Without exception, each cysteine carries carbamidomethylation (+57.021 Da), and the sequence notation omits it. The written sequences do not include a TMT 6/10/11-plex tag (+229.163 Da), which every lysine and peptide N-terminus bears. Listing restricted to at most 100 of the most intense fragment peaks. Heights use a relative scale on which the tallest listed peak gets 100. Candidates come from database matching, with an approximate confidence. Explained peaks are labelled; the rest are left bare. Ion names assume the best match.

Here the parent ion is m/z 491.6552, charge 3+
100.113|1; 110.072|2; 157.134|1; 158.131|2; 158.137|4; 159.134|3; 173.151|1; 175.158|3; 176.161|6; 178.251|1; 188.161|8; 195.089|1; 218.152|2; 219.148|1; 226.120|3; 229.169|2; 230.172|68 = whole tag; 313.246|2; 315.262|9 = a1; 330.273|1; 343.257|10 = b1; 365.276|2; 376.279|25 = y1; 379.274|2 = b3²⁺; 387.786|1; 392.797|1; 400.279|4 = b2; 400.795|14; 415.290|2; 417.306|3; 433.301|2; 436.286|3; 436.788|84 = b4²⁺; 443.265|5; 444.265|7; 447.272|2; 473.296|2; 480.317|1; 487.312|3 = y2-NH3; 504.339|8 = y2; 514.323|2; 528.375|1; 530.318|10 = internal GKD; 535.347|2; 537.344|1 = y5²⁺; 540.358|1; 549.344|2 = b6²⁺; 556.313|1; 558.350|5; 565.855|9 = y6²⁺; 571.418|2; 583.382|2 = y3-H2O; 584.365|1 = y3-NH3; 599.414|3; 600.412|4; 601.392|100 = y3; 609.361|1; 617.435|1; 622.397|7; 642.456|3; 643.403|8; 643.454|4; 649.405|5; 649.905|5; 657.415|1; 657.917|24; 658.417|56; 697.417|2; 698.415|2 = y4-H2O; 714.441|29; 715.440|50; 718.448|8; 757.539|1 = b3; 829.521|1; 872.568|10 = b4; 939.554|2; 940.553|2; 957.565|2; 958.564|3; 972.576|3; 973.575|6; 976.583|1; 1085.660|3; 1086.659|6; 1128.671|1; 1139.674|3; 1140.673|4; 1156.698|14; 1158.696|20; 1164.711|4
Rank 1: LGKDPQK, 0.99
Modified residues: only the fixed ones | Elemental formula: C58[13C]12H120N13[15N]3O17 | Calculated mass: 1471.9331 Da | Mass error: +7.2 ppm | Matched intensity: 47% | Cleavages seen: 6 of 6 | Source protein: Phosphoribosylformylglycinamidine synthase (Dhaf_1471, B8FNZ8) | Location: 783-789 | Organism: Desulfitobacterium hafniense | Order not shown by the fragments: none

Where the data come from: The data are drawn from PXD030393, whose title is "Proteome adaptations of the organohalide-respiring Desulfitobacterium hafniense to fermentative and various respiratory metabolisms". The sample was prepared from Desulfitobacterium hafniense DCB-2. The sample: strain: DCB-2; material: cells; extract: OFF-Gel peptide fraction; fraction: 11. The enzyme used for digestion was trypsin. The mass spectrometer used was Orbitrap Fusion Lumos, with HCD as the fragmentation method.